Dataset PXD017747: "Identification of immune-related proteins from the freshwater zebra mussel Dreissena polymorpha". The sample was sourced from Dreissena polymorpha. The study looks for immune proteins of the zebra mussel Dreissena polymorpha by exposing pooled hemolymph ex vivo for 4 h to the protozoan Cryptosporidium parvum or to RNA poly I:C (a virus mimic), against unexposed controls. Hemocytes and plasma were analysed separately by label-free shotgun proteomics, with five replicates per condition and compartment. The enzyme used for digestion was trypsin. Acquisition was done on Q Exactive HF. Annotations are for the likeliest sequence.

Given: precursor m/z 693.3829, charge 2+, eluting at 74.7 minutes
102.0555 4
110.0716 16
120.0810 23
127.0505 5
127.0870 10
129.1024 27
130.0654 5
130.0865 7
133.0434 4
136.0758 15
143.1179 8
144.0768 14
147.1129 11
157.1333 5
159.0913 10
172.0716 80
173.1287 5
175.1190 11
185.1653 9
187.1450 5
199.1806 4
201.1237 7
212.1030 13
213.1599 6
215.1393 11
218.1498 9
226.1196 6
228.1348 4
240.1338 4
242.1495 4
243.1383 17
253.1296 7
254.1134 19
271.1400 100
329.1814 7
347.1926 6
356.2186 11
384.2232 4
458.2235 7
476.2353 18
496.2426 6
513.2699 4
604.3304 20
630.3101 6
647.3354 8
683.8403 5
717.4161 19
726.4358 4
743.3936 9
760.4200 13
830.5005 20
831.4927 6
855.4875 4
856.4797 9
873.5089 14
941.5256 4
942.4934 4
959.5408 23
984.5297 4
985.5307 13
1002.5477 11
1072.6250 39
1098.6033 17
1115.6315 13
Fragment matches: 271.1400 b3 | 172.0716 b2 | 129.1024 y1-H2O | 254.1134 b3-NH3 | 476.2353 y4 | 1098.6033 y9-NH3 | 144.0768 a2 | 873.5089 y7 | 1115.6315 y9 | 760.4200 y6 | 356.2186 int LEI | 147.1129 y1 | 1002.5477 y8 | 856.4797 y7-NH3 | 185.1653 int VL-CO | 218.1498 y2 | 743.3936 y6-NH3 | 647.3354 y5 | 130.0865 y1-NH3 | 458.2235 y4-H2O | 253.1296 b3-H2O | 329.1814 y3-H2O | 201.1237 y2-NH3 | 347.1926 y3 | 496.2426 b5-NH3 | 213.1599 int VL | 630.3101 y5-NH3 | 513.2699 b5 | 384.2232 b4 | 855.4875 y7-H2O | 102.0555 Imm-E | 984.5297 y8-H2O
Possible peptides: {"NGVLEIIK(carb)EEAK": 0.90}
Modified residues: carbamylation on K8
Chemical formula: C60H104N16O21
Monoisotopic mass: 1384.7562 Da
Precursor error: -3.6 ppm
Matched intensity: 58%
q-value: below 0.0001
Stretches of unproven order: N1-G2